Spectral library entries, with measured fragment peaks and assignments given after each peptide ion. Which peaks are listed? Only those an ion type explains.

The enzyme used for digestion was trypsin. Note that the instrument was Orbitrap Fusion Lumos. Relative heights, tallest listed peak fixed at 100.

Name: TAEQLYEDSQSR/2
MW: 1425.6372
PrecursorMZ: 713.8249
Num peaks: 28
136.076 7 imm. Y
145.097 14 a2
173.092 20 b2
175.119 12 y1
201.087 4 int(AE)
214.155 5 int(QL-CO)
240.098 13 int(EQ-H2O)
242.149 4 int(QL)
258.109 10 int(EQ)
262.151 4 y2
293.115 2 int(YE)
302.135 9 b3
329.145 4 int(AEQ)
373.187 4 y3-NH3
412.182 2 b4-H2O
430.194 5 b4
477.242 33 y4
543.279 3 b5
554.261 3 y9-H2O^2
592.270 17 y5
703.297 4 y6-H2O
721.313 36 y6
884.372 100 y7
997.459 49 y8
1107.501 4 y9-H2O
1108.488 11 y9-NH3
1125.523 19 y9
1254.560 8 y10
Probability correct: 0.99

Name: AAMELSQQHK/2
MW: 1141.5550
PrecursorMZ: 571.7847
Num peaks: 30
110.072 10 imm. H
115.086 16 a2
129.102 35 y1-H2O
130.086 9 y1-NH3
143.081 16 b2
147.112 31 y1
175.090 8 int(AM-CO)
203.085 10 int(AM)
233.096 14 int(ME-CO)
261.090 23 int(ME)
266.160 14 y2-H2O
274.121 17 b3
284.171 30 y2
332.124 5 int(AME)
370.705 10 y6^2
374.176 7 int(MEL)
395.201 12 y3-NH3
403.163 14 b4
426.221 12 y7-H2O^2
523.263 7 y4-NH3
536.263 11 y9^2
540.283 11 y4
627.319 83 y5
722.389 15 y6-H2O
723.368 8 y6-NH3
740.405 100 y6
851.436 24 y7-H2O
852.424 15 y7-NH3
869.448 55 y7
1000.485 68 y8
Probability correct: 0.99

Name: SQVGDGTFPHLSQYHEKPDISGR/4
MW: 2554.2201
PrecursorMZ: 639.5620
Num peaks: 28
175.119 2 y1
199.071 3 b2-NH3
216.098 26 b2
235.119 6 int(PH)
245.128 1 int(FP)
331.126 2 int(GDGT)
432.257 10 y4
547.288 1 y5
601.301 1 y10^2
644.336 29 y6
656.811 1 y11-NH3^2
772.428 11 y7
825.403 2 y14-NH3^2
901.471 11 y8
1038.533 11 y9
1121.027 2 y20^2
1139.535 1 b11
1201.592 2 y10
1416.677 22 y12
1529.766 22 y13
1666.828 35 y14
1745.856 7 y15-H2O
1763.881 100 y15
1910.937 13 y16
2069.025 12 y18
2223.061 4 y20-H2O
2241.067 24 y20
2340.129 11 y21
Probability correct: 0.99

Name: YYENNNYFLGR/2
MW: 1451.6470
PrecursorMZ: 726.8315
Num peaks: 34
136.076 100 imm. Y
175.119 9 y1
215.114 4 y2-NH3
226.083 3 int(EN-H2O)
229.093 4 int(NN)
232.140 24 y2
244.095 3 int(EN)
265.118 6 int(YE-CO)
293.114 6 int(YE)
299.139 73 a2
311.139 3 int(YF)
327.134 12 b2
328.198 4 y3-NH3
343.136 3 int(NNN)
345.225 18 y3
392.157 3 int(NNY)
407.156 2 int(YEN)
425.185 3 int(NYF)
456.176 2 b3
475.267 3 y4-NH3
492.294 32 y4
506.201 3 int(NNNY)
655.357 25 y5
752.373 5 y6-NH3
769.400 25 y6
866.416 7 y7-NH3
883.441 30 y7
980.458 16 y8-NH3
997.485 64 y8
1108.518 12 y9-H2O
1109.507 28 y9-NH3
1126.528 97 y9
1272.563 7 y10-NH3
1289.591 21 y10
Probability correct: 0.99

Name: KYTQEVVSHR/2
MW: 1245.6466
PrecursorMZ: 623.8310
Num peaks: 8
136.076 17 imm. Y
158.092 19 y1-NH3
175.119 73 y1
498.280 18 y4
726.391 25 y6
854.447 28 y7
955.490 100 y8
1118.542 75 y9
Probability correct: 0.99